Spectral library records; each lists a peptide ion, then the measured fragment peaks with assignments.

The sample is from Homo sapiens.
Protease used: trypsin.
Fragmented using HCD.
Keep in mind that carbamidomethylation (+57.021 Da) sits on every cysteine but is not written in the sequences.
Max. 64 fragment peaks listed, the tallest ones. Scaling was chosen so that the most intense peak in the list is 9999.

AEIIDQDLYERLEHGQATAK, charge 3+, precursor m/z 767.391
169.134; 2950
173.092; 4853 (a2)
173.129; 1140
175.119; 4281
185.093; 711
197.129; 2414
199.181; 2061
201.087; 9999 (b2)
201.120; 1293 (y2-NH3)
215.139; 1404 (int(EI-CO))
216.098; 1368 (int(DQ-CO))
218.150; 739 (y2)
233.129; 768
243.134; 879 (int(EI))
244.093; 800 (int(DQ))
244.167; 711
261.124; 1156
278.152; 856
286.177; 821 (a3)
314.172; 4163 (b3)
319.198; 1219 (y3)
330.143; 798
332.161; 1095
375.203; 1013
390.237; 1011 (y4)
418.209; 3994
435.238; 1121
436.239; 1410
505.241; 1908
506.246; 2548
515.277; 679
523.269; 828
575.318; 1885 (y6)
593.282; 801
620.333; 695 (y11++)
635.296; 777
643.842; 731
692.368; 717
707.356; 1463
712.376; 1745 (y7)
732.358; 820
733.342; 863
737.381; 2433
749.384; 3834
750.366; 9655
758.410; 1486 (y13++)
758.898; 706
763.390; 1103
765.394; 922
816.414; 1292
841.409; 685 (y8)
871.429; 1256 (y15-NH3++)
879.947; 1891 (y15++)
893.464; 964
937.459; 4501 (y16++)
950.469; 1205
951.480; 1508
976.496; 750
994.003; 3409 (y17++)
1050.539; 1425 (y18++)
1051.528; 1844
1104.588; 1018
1164.583; 678
1336.684; 902
Match confidence: 99%

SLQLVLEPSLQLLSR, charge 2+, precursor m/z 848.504
129.066; 199
173.128; 1242 (a2)
175.119; 271 (y1)
185.165; 227 (int(LV-CO))
196.144; 157
197.128; 213
201.123; 1183 (b2)
213.160; 390 (int(LV))
214.155; 436 (int(LQ-CO))
218.150; 166
242.150; 1207 (int(LQ))
243.134; 201 (int(LE))
262.151; 326 (y2)
282.181; 166
296.197; 162
300.191; 188
311.171; 511 (b3-H2O)
324.191; 301
329.182; 3979 (b3)
341.218; 677 (int(QLV))
355.233; 278 (int(LQL))
375.235; 238 (y3)
383.229; 438
393.212; 277
395.266; 263
397.244; 276
409.281; 239
410.238; 179
411.222; 156
414.271; 368 (a4)
424.255; 867 (b4-H2O)
425.250; 259
426.235; 275 (int(PSLQ))
428.249; 243
437.275; 211
442.266; 2937 (b4)
454.301; 203 (int(LQLV))
488.319; 210 (y4)
496.313; 398
506.298; 277
513.339; 391 (a5)
523.324; 803 (b5-H2O)
524.316; 368
539.323; 171 (int(PSLQL))
541.334; 1368 (b5)
616.376; 224 (y5)
636.412; 203 (b6-H2O)
652.383; 167
654.420; 328 (b6)
670.377; 223
684.389; 151
739.440; 222 (y13-H2O++)
783.463; 212 (b7)
816.492; 211 (y7)
895.536; 242 (y8-H2O)
896.526; 327 (y8-NH3)
913.546; 9999 (y8)
1024.578; 381 (y9-H2O)
1042.588; 3901 (y9)
1137.666; 158 (y10-H2O)
1138.662; 160 (y10-H2O isotope)
1155.673; 6894 (y10)
1254.742; 2329 (y11)
1367.826; 893 (y12)
Match confidence: 99%